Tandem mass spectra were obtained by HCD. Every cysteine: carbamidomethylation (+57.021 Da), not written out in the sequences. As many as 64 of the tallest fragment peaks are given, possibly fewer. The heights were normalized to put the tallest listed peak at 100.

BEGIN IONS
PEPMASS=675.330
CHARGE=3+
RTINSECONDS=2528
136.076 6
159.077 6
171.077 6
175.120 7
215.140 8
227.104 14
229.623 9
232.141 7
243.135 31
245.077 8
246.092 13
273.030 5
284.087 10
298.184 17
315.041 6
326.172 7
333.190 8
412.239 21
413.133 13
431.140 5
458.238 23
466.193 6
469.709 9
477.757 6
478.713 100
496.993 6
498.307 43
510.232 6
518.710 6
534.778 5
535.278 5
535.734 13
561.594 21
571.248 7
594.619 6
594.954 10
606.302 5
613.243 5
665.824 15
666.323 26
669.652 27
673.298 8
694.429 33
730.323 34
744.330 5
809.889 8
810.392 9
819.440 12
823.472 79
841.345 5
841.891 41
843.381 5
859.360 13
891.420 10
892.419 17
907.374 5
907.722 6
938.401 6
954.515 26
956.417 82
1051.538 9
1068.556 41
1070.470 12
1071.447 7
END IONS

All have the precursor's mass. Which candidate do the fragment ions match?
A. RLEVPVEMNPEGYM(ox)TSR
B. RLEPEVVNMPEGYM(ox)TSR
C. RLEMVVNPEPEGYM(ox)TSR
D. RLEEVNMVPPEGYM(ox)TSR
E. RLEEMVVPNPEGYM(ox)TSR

Answer: A

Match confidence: 99%
Explained peaks: y8²⁺ 478.713, y8 956.417, b7 823.472, b4 498.307, b9 1068.556, y6 730.323, b6 694.429, LE internal 243.135, precursor-NH3³⁺ 669.652, b8 954.515, y6-CH4SO 666.323, b7²⁺ 412.239, y8-CH4SO 892.419, b5²⁺ 298.184, PE internal 227.104, MN internal 246.092, y7 859.360, y9²⁺ 535.734, y9 1070.470, y8-H2O²⁺ 469.709, b9-NH3 1051.538, LE-CO internal 215.140, y5 673.298, EVP internal 326.172, y1 175.120, y8-H2O 938.401, imm Y 136.076, b8²⁺ 477.757, y4 510.232, y7-H2O 841.345, b9²⁺ isotope 535.278, b9²⁺ 534.778